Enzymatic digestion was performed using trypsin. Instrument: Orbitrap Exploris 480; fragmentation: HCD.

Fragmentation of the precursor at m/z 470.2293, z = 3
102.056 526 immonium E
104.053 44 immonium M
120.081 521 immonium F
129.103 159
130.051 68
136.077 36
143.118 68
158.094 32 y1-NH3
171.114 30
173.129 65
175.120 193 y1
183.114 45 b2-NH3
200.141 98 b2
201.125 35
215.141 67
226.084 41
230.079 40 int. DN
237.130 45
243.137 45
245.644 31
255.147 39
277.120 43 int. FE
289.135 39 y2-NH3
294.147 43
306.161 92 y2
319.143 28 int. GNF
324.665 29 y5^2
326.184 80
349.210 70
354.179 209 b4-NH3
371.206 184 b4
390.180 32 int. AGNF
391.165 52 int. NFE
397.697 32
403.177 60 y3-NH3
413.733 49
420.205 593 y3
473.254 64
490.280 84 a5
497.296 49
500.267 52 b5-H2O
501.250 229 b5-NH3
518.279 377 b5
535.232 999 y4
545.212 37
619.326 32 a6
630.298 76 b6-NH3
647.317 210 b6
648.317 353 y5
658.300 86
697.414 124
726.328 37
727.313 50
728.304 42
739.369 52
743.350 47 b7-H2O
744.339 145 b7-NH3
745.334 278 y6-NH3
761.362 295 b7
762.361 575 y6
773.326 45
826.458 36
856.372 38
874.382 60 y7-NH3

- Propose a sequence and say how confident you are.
  KAGNFENLDNMR
Match confidence: 99%

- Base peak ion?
  Identity of m/z 535.232: y4 - the last 4 residues (DNMR), charge 1+.

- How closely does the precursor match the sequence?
  Referenced to the computed m/z of 470.2261, the error is +6.8 ppm.

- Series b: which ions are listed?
  b2, b4, b5, b6 and b7.

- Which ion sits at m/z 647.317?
  m/z 647.317 is due to b6, that is, the first 6 residues (KAGNFE), charge 1+.